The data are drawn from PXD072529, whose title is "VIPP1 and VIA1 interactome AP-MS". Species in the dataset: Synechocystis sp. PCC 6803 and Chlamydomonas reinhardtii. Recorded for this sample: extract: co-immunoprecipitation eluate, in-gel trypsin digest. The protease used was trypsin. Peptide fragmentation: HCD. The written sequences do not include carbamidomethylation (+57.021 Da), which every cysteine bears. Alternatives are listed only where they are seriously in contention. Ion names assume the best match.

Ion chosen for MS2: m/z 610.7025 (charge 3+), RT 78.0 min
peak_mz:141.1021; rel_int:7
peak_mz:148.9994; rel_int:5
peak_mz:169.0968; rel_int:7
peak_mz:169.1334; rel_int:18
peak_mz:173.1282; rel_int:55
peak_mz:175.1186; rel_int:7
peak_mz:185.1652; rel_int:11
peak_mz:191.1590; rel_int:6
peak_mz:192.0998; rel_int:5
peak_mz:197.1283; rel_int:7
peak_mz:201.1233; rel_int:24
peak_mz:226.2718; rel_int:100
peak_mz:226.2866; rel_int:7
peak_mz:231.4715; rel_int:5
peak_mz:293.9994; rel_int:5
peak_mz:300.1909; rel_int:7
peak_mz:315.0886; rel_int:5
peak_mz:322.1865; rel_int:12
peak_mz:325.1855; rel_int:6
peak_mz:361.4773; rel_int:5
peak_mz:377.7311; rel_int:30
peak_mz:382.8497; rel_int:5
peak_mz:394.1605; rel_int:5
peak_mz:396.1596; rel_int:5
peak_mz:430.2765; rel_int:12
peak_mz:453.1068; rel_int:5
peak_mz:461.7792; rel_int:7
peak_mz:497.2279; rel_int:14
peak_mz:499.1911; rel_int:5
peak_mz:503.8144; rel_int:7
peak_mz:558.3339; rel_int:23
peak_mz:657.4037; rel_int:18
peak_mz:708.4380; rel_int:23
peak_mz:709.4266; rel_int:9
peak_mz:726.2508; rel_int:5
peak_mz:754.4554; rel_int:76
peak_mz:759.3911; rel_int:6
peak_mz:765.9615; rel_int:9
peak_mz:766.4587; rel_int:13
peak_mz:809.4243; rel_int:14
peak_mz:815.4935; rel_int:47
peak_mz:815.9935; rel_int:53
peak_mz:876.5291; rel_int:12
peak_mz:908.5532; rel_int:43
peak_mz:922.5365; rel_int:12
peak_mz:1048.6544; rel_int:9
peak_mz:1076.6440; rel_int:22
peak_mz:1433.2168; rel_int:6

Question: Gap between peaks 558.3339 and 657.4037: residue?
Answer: The residue mass of valine (V) is 99.0684, which matches the gap of 99.0698.

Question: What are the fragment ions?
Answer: 175.1186 -> y1 +R, 430.2765 -> y4 +ALA, 558.3339 -> y5 +Q, 657.4037 -> y6 +V, 754.4554 -> y7 +P, 377.7311 -> y7++, 922.5365 -> y9 +PA, 461.7792 -> y9++, 765.9615 -> y14++, 815.4935 -> y15++ +V, 201.1233 -> b2 +SI, 300.1909 -> b3 +V, 908.5532 -> b8, 1076.6440 -> b10 +PA, 173.1282 -> a2, 1048.6544 -> a10, 141.1021 -> internal PA-CO, 169.0968 -> internal PA, 169.1334 -> internal PV-CO, 197.1283 -> internal PV, 325.1855 -> internal PVQ, 766.4587 -> y14++ isotope, 815.9935 -> y15++ isotope

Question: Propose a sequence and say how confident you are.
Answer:
- SIVLRPLEPAPVQALAR: 0.99